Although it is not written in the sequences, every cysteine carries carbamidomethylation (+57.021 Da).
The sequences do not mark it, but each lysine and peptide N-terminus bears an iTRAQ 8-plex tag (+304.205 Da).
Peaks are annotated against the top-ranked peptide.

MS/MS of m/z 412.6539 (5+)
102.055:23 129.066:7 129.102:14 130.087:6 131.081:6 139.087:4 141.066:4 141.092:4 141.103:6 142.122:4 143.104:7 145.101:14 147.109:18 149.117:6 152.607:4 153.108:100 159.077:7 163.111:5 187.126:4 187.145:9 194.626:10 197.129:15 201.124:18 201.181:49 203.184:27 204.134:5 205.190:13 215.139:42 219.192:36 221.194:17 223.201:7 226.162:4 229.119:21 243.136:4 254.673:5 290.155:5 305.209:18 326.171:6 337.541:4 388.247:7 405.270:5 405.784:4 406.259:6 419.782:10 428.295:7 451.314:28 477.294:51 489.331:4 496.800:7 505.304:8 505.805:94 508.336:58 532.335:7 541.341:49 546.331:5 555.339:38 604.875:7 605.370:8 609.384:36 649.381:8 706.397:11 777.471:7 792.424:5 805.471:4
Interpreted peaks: {"immonium E": 102.055, "y1^2": 226.162, "y2^2": 254.673, "tag ion": 305.209, "b1": 406.259, "b2^2": 419.782, "y1": 451.314, "b3^2": 477.294, "b4-H2O^2": 496.800, "b4^2": 505.805, "y2": 508.336, "b5-H2O^2": 546.331, "b5^2": 555.339, "b6^2": 604.875, "y3": 609.384}
Candidate: TKDGVVEITGK, probability 99%
PTMs: only the fixed ones
Theoretical neutral mass: 2058.2453 Da
Precursor error: -5.9 ppm
Matched intensity: 38%
Backbone bonds with an ion: 9 of 10
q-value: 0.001

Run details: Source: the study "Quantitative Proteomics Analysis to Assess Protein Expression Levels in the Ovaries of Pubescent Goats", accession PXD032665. In terms of species, the sample is from Capra hircus. Sample details: strain: Anhui white goat; material: ovary; itraq mix: prepubertal and pubertal ovaries. The enzyme used for digestion was trypsin. Acquisition instrument: Q Exactive HF.